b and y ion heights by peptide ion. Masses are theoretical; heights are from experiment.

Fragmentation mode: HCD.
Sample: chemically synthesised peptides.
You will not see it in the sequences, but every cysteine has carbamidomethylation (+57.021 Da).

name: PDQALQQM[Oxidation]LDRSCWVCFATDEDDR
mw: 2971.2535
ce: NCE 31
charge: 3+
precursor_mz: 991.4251
mzs: [175.1190, 213.0870, 290.1459, 341.1456, 405.1729, 412.1827, 525.2667, 534.2155, 649.2424, 653.3253, 750.2900, 781.3839, 821.3271, 908.8725, 966.3860, 968.3956, 1022.9280, 1096.4457, 1128.4263, 1160.4750, 1224.5043, 1227.4946, 1284.5513, 1316.5648, 1380.5941, 1413.5740]
intensities: [700, 410, 1000, 960, 110, 630, 170, 500, 80, 140, 210, 80, 420, 310, 60, 300, 80, 60, 560, 50, 90, 140, 150, 40, 40, 60]
annotation: ["y1", "b2", "y2", "b3", "y3", "b4", "b5", "y4", "y5", "b6", "y6", "b7", "y7", "y14^2", "y15^2", "y8", "y16^2", "y17^2", "y9", "y18^2", "y19^2", "y10", "b21^2", "y21^2", "y22^2", "y11"]

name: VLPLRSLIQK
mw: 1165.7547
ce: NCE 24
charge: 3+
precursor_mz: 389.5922
mzs: [147.1128, 213.1598, 275.1714, 429.2820, 477.8084, 534.3504]
intensities: [30, 70, 20, 20, 1000, 60]
annotation: ["y1", "b2", "y2", "y7^2", "y8^2", "y9^2"]

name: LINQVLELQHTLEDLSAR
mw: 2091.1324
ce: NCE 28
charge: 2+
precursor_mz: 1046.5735
mzs: [175.1190, 227.1754, 333.1881, 446.2722, 469.2769, 561.2991, 568.3453, 690.3417, 803.4258, 810.4720, 812.4387, 904.4734, 933.4894, 1041.5323, 1051.6146, 1169.5909, 1282.6750, 1411.7175, 1524.8016, 1623.8701, 1646.8748]
intensities: [130, 80, 140, 520, 350, 310, 480, 140, 170, 330, 100, 510, 800, 1000, 90, 600, 490, 600, 670, 150, 160]
annotation: ["y1", "b2", "y3", "y4", "b4", "y5", "b5", "y6", "y7", "b7", "y14^2", "y8", "y16^2", "y9", "b9", "y10", "y11", "y12", "y13", "y14", "b14"]

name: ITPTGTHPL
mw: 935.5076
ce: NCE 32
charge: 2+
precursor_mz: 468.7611
mzs: [132.1019, 215.1390, 229.1547, 361.6952, 366.2136, 403.2138, 412.2191, 524.2827, 625.3304, 722.3832, 805.4203, 823.4308]
intensities: [30, 300, 490, 1000, 120, 30, 70, 270, 520, 690, 20, 40]
annotation: ["y1", "b2", "y2", "y7^2", "y3", "b8^2", "y8^2", "y5", "y6", "y7", "b8", "y8"]

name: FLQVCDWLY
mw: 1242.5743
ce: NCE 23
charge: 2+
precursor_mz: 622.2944
mzs: [182.0812, 261.1598, 295.1652, 389.2183, 488.2867, 648.3174, 756.3021, 763.3444, 949.4236, 1062.5077]
intensities: [1000, 50, 270, 180, 100, 60, 50, 140, 570, 360]
annotation: ["y1", "b2", "y2", "b3", "b4", "b5", "y5", "b6", "b7", "b8"]

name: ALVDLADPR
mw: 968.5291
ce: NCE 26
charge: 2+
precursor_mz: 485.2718
mzs: [175.1190, 185.1284, 272.1717, 284.1969, 286.1635, 387.1987, 393.2112, 399.2238, 458.2358, 512.3079, 571.3198, 583.3450, 686.3468, 698.3719, 785.4152]
intensities: [20, 520, 1000, 70, 10, 40, 40, 110, 110, 40, 190, 20, 480, 20, 430]
annotation: ["y1", "b2", "y2", "b3", "y5^2", "y3", "y7^2", "b4", "y4", "b5", "y5", "b6", "y6", "b7", "y7"]